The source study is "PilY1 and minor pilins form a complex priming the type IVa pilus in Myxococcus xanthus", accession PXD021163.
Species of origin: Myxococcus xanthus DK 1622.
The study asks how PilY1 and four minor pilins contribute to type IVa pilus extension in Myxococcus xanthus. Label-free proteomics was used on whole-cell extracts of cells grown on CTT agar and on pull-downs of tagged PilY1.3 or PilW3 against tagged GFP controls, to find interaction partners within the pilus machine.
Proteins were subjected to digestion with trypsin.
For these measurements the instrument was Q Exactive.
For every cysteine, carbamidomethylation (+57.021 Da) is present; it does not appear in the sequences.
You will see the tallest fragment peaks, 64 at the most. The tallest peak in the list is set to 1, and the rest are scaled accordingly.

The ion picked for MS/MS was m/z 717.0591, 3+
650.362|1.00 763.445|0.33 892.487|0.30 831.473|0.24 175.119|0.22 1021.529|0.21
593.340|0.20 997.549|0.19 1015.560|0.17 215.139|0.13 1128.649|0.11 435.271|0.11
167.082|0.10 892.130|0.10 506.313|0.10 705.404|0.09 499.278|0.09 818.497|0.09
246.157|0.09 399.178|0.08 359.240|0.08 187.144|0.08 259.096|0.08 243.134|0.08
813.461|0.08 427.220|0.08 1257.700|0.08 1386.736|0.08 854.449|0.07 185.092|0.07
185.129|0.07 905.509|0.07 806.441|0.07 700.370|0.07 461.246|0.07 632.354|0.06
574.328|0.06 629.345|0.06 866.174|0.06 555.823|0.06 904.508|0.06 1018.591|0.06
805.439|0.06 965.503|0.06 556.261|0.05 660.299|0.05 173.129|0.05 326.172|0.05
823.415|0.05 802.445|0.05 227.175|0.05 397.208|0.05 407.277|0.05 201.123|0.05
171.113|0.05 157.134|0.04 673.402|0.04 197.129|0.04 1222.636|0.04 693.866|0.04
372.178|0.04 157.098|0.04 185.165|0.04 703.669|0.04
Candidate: LAIHPPTTPSLEELGSFIAR
Est. probability: 99%
Modified residues: none; Elemental formula: C98H157N25O29; Matched intensity: 73%; Bonds covered: 13 of 19; From protein: Non-ribosomal peptide synthase (MXAN_4414, Q1D438); Protein positions: 2431-2450; Organism: Myxococcus xanthus
Explained peaks: 175.119 [y1 +R], 246.157 [y2 +A], 359.240 [y3 +I], 506.313 [y4 +F], 593.340 [y5 +S], 650.362 [y6 +G], 763.445 [y7 +L], 892.487 [y8 +E], 1021.529 [y9 +E], 185.129 [b2 +LA], 435.271 [b4 +IH], 831.473 [b8], 1015.560 [b10 +PS], 1128.649 [b11 +L], 629.345 [b12(2+) +E], 1386.736 [b13 +E], 693.866 [b13(2+)], 632.354 [y6-H2O], 813.461 [b8-H2O], 997.549 [b10-H2O], 499.278 [b10-H2O(2+)], 555.823 [b11-H2O(2+)], 157.134 [a2], 407.277 [a4], 157.098 [internal PS-CO], 167.082 [internal PS-H2O], 171.113 [internal LG], 173.129 [internal SL-CO], 185.092 [internal PS], 201.123 [internal SL], 215.139 [internal LE-CO], 243.134 [internal LE], 372.178 [internal LEE], 397.208 [internal PPTT], 427.220 [internal PSLE], 556.261 [internal PSLEE]